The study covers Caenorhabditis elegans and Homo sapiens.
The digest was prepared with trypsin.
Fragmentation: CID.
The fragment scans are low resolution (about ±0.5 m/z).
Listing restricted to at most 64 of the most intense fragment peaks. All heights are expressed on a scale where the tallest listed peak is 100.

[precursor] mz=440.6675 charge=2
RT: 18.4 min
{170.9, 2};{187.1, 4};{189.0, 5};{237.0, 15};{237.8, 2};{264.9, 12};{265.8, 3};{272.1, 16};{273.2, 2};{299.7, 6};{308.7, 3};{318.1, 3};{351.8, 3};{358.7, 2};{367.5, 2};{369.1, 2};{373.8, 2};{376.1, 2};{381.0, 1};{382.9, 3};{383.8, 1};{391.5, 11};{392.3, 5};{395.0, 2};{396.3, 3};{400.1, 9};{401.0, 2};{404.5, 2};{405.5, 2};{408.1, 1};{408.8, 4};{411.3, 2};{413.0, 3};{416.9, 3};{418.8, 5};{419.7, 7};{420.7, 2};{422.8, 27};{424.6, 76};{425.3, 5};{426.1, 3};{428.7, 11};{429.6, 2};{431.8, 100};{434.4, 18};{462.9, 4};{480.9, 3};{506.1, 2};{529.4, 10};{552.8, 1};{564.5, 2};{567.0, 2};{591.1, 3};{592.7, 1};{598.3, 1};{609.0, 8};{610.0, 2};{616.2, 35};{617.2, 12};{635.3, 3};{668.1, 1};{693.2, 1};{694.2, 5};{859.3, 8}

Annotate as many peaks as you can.
272.1 → y(2)
400.1 → y(3)
616.2 → y(5)
308.7 → y(5)²⁺
264.9 → b(2)
351.8 → b(3)
480.9 → b(4)
609.0 → b(5)
462.9 → b(4)-H2O
591.1 → b(5)-H2O
237.0 → a(2)
431.8 → parent-H2O²⁺
401.0 → y(3) iso1
610.0 → b(5) iso1
617.2 → y(5) iso1

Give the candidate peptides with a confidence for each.
DC[+45.9877]SEQPR (near certain)

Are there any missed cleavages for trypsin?
No, none.

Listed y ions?
y2, y3 and y5.

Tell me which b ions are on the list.
b2, b3, b4 and b5.

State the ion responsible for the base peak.
m/z 431.8: parent-H2O²⁺, the whole peptide after loss of water.